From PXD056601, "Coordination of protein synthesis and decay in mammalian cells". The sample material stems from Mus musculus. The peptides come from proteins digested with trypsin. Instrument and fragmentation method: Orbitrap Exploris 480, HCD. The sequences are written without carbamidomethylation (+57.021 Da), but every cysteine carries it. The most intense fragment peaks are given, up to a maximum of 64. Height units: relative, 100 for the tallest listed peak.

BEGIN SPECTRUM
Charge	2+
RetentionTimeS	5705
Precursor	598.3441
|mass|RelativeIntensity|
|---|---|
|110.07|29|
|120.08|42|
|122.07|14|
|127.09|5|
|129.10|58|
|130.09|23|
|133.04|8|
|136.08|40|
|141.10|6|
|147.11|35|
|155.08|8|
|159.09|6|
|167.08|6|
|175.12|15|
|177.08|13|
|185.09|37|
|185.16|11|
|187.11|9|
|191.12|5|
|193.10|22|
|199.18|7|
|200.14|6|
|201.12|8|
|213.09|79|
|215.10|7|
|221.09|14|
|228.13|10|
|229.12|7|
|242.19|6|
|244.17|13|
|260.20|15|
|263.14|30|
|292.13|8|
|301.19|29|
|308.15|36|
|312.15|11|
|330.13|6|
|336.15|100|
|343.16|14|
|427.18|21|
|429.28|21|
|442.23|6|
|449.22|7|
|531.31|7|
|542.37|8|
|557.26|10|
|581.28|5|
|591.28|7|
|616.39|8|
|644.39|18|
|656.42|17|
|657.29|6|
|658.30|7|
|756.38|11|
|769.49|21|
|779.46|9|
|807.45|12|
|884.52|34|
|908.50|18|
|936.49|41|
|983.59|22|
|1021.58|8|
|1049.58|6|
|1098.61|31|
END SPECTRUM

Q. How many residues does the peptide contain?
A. 11 residues long.

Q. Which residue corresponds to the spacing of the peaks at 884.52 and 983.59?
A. The gap equals 99.07 and corresponds to valine (V), which has a residue mass of 99.07.

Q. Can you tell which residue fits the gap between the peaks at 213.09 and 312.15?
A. The peaks are 99.06 apart, matching valine (V) with residue mass 99.07.

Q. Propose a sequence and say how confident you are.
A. PDVDLNIKGPK (very likely)

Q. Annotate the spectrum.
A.
m/z 129.10: y(1)-H2O
m/z 130.09: y(1)-NH3
m/z 147.11: y(1)
m/z 185.09: a(2)
m/z 213.09: b(2)
m/z 244.17: y(2)
m/z 301.19: y(3)
m/z 312.15: b(3)
m/z 330.13: int. DVD
m/z 343.16: int. DLN
m/z 427.18: b(4)
m/z 429.28: y(4)
m/z 442.23: int. VDLN
m/z 542.37: y(5)
m/z 769.49: y(7)
m/z 884.52: y(8)
m/z 983.59: y(9)
m/z 1098.61: y(10)

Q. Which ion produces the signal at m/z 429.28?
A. What appears at m/z 429.28 is y(4), namely the last 4 residues (KGPK), charge 1+.